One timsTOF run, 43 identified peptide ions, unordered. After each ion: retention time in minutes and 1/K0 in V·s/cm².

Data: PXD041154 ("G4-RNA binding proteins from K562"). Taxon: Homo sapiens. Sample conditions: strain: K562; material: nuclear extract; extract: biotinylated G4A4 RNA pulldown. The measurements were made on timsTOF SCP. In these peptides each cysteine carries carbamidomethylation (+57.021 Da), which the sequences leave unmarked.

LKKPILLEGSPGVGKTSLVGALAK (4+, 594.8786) RT 24.7 min; 1/K0 = 0.922
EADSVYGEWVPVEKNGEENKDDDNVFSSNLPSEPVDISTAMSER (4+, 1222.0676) RT 36.2 min; 1/K0 = 0.977
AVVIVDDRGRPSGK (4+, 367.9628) RT 11.8 min; 1/K0 = 0.704
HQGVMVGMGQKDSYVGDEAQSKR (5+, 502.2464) RT 15.0 min; 1/K0 = 0.801
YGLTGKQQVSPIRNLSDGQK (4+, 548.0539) RT 18.3 min; 1/K0 = 0.843
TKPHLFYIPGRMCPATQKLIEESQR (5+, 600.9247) RT 25.9 min; 1/K0 = 0.913
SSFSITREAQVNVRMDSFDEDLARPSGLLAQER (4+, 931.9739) RT 32.1 min; 1/K0 = 1.042
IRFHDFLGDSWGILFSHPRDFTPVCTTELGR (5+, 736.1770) RT 41.6 min; 1/K0 = 0.957
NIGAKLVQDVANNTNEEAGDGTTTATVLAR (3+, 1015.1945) RT 29.7 min; 1/K0 = 1.189
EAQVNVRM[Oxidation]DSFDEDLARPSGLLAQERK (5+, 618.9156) RT 24.9 min; 1/K0 = 0.889
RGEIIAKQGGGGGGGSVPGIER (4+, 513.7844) RT 14.8 min; 1/K0 = 0.888
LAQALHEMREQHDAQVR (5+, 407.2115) RT 13.1 min; 1/K0 = 0.756
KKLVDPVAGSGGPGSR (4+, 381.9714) RT 11.0 min; 1/K0 = 0.761
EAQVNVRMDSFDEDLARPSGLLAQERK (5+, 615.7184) RT 28.3 min; 1/K0 = 0.904
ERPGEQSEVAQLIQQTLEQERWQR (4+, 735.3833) RT 38.5 min; 1/K0 = 0.931
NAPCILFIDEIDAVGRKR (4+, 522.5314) RT 35.3 min; 1/K0 = 0.784
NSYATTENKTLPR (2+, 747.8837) RT 12.6 min; 1/K0 = 0.988
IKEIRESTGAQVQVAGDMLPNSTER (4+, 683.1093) RT 20.9 min; 1/K0 = 0.852
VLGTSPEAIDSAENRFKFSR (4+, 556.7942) RT 25.9 min; 1/K0 = 0.844
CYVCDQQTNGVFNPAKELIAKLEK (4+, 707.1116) RT 36.2 min; 1/K0 = 0.950
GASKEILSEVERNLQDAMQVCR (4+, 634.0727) RT 38.7 min; 1/K0 = 0.851
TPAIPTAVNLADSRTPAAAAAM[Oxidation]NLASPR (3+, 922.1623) RT 29.3 min; 1/K0 = 1.005
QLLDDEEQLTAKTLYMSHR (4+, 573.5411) RT 29.3 min; 1/K0 = 0.830
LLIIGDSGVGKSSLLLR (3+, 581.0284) RT 32.3 min; 1/K0 = 0.869
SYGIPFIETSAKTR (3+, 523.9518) RT 27.8 min; 1/K0 = 0.828
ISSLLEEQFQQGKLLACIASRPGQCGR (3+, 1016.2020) RT 34.5 min; 1/K0 = 1.197
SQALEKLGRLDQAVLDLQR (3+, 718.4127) RT 31.7 min; 1/K0 = 0.905
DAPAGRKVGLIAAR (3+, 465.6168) RT 13.6 min; 1/K0 = 0.781
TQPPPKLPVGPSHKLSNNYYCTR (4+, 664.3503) RT 17.4 min; 1/K0 = 0.907
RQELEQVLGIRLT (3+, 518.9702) RT 31.7 min; 1/K0 = 0.797
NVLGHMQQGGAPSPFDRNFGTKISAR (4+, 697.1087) RT 23.3 min; 1/K0 = 0.947
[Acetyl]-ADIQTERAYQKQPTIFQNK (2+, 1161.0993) RT 22.5 min; 1/K0 = 1.179
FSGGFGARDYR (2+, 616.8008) RT 16.8 min; 1/K0 = 0.932
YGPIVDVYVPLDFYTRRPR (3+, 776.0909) RT 35.4 min; 1/K0 = 0.944
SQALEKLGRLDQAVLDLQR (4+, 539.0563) RT 31.7 min; 1/K0 = 0.782
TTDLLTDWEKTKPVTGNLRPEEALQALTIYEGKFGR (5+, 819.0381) RT 41.7 min; 1/K0 = 1.067
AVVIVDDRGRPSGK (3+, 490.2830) RT 11.8 min; 1/K0 = 0.766
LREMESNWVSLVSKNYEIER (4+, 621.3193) RT 31.8 min; 1/K0 = 0.875
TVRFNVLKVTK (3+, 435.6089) RT 18.8 min; 1/K0 = 0.758
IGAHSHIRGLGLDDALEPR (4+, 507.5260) RT 20.5 min; 1/K0 = 0.763
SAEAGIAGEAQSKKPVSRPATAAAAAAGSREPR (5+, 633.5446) RT 13.9 min; 1/K0 = 0.929
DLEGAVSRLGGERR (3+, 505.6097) RT 21.2 min; 1/K0 = 0.795
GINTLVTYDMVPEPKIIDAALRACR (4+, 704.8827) RT 37.8 min; 1/K0 = 0.955